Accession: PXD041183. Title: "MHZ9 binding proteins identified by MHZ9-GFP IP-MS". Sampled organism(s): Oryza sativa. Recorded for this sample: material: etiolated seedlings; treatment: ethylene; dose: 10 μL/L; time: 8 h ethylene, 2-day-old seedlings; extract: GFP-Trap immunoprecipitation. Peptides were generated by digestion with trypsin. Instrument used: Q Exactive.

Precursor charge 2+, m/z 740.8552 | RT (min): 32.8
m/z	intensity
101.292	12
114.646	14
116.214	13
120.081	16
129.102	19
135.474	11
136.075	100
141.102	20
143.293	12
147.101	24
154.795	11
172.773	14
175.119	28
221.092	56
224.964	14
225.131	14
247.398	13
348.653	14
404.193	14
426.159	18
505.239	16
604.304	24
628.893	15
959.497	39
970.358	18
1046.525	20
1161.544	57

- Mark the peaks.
  136.08 imm. Y; 175.12 y1; 221.09 b2; 404.19 y4; 505.24 y5; 604.30 y6; 959.50 y10; 1046.53 y11; 1161.54 y12

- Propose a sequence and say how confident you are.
  YGVDSGANLVTGGDR
Match confidence: confident, 99%
Alternative assignments: none found

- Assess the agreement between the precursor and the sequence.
  A theoretical m/z of 740.8550 puts the error at +0.3 ppm.

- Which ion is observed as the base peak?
  Identity of m/z 136.075: imm. Y - the immonium ion of tyrosine.

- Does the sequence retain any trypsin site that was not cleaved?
  None were missed.

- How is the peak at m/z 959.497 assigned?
  The ion observed at m/z 959.497 is y10. It represents the last 10 residues (GANLVTGGDR), charge 1+.